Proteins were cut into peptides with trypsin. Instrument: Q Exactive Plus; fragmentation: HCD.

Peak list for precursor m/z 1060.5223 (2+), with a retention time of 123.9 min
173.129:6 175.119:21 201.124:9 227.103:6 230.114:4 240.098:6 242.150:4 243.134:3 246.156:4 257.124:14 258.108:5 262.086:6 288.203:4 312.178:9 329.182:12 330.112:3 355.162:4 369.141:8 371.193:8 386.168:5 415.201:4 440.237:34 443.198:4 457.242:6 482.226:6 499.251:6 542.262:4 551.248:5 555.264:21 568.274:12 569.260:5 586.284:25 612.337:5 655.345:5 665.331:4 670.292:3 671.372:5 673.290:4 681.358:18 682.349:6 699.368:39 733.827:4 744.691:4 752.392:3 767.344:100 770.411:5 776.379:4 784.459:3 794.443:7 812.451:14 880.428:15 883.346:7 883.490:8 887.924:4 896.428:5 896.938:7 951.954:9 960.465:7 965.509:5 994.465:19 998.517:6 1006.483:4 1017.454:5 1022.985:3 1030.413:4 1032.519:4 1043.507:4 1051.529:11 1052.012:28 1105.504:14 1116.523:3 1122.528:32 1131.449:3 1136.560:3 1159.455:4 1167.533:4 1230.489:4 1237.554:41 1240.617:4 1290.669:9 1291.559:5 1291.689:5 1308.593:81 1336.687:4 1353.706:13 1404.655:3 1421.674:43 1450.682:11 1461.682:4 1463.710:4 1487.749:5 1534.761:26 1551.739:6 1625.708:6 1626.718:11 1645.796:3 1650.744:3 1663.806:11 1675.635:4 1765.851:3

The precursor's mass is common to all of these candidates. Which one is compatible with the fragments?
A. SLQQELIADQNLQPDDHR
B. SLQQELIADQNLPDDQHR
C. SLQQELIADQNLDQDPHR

Chosen: B (SLQQELIADQNLPDDQHR).

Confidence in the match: confident, 99%
Matched peaks:
mz,ion
767.344,y6
1308.593,y11
1421.674,y12
1237.554,y10
699.368,b6
440.237,y3
1122.528,y9
1052.012,parent-NH3++
1534.761,y13
586.284,b5
175.119,y1
555.264,y4
994.465,y8
681.358,b6-H2O
880.428,y7
812.451,b7
257.124,int. QQ
1105.504,y9-NH3
1353.706,b12
329.182,b3
568.274,b5-H2O
1663.806,y14
951.954,y16-NH3++
201.124,b2
312.178,y2
371.193,int. QEL
883.490,b8
960.465,y16++
794.443,b7-H2O
998.517,b9
240.098,int. QE-H2O
499.251,int. LQQE
457.242,b4
173.129,a2
258.108,int. QE
386.168,int. QQE
896.428,y15++
1291.559,y11-NH3
569.260,b5-NH3
671.372,a6
1336.687,b12-NH3
1240.617,b11
242.150,int. LQ
887.924,y15-NH3++
230.114,int. QE-CO
243.134,int. EL
1404.655,y12-NH3
670.292,y5
784.459,a7
1645.796,y14-H2O